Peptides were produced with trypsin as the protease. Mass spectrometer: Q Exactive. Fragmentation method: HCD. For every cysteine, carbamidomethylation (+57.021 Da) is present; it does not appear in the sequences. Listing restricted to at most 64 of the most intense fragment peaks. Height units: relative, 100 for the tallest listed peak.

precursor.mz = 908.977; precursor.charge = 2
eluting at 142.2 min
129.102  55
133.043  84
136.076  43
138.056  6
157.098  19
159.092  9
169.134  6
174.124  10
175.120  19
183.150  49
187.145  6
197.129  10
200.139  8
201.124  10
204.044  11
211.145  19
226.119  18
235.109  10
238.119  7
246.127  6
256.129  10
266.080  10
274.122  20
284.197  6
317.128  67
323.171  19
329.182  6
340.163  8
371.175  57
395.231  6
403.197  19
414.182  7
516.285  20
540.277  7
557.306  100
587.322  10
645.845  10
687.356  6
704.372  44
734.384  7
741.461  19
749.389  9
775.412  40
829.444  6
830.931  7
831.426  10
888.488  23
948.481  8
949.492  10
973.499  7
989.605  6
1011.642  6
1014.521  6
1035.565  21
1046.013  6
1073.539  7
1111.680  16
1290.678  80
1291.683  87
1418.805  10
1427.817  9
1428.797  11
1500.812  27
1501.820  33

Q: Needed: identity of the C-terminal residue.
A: It is lysine (K).

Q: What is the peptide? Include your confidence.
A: (carb)-LCPLPSAFIAFPNQAK [0.90]

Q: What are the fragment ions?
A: [(129.102, "a1"), (133.043, "C(cam) immonium"), (157.098, "b1"), (183.150, "internal-PL-CO"), (200.139, "y2-H2O"), (201.124, "y2-NH3"), (211.145, "internal-PL"), (238.119, "internal-PSA-H2O"), (256.129, "internal-PSA"), (317.128, "b2"), (329.182, "y3-NH3"), (340.163, "internal-PNQ"), (371.175, "internal-CPL"), (395.231, "internal-PLPS"), (403.197, "internal-PSAF"), (414.182, "b3"), (516.285, "internal-PSAFI"), (540.277, "y5-NH3"), (557.306, "y5"), (587.322, "internal-PSAFIA"), (645.845, "y12(2+)"), (687.356, "y6-NH3"), (704.372, "y6"), (775.412, "y7"), (830.931, "y15(2+)"), (831.426, "y15(2+) iso1"), (888.488, "y8"), (1035.565, "y9"), (1290.678, "y12"), (1291.683, "y12 iso1"), (1500.812, "y14"), (1501.820, "y14 iso1")]

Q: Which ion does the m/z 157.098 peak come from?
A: m/z 157.098 is assigned as b1, that is, the first residue (L), charge 1+.

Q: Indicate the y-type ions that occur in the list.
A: y5, y6, y7, y8, y9, y12, y14 and y15.

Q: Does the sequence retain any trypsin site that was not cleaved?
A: The peptide contains none.

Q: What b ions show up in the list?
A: b1, b2 and b3.